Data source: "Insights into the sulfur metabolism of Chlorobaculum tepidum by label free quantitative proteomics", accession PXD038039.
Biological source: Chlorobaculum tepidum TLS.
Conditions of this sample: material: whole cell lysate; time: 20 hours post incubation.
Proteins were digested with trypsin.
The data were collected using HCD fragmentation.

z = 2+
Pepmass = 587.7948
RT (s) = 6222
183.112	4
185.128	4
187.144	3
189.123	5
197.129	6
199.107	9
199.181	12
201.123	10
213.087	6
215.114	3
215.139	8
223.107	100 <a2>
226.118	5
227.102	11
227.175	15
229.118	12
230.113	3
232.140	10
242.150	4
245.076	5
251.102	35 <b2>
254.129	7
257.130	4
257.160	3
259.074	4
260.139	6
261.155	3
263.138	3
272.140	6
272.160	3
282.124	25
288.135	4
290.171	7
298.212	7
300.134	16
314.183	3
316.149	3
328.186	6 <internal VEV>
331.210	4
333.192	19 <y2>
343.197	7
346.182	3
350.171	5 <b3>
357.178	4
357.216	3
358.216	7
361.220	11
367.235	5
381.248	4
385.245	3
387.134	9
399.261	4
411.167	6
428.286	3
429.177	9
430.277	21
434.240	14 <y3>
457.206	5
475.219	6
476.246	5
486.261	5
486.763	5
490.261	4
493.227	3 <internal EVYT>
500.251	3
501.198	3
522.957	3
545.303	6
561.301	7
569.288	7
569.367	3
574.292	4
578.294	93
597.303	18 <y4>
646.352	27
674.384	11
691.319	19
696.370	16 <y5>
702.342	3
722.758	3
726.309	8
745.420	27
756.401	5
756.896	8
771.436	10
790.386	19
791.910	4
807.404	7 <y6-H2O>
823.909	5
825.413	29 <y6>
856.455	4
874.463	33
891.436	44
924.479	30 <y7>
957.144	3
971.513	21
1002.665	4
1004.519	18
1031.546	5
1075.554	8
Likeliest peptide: SYVEVYTWK
P(correct): 0.99
Could also be: n/a
Modifications: none
Formula: C57H79N11O16
Precursor error: +3.8 ppm
Backbone bonds with an ion: 6 of 8
From protein: Bacteriochlorophyllide d C-8(2)-methyltransferase (bchQ, Q8KBK9)
Position in protein: 390-398
Protein's organism: Chlorobaculum tepidum
Neutral mass: 1173.575 Da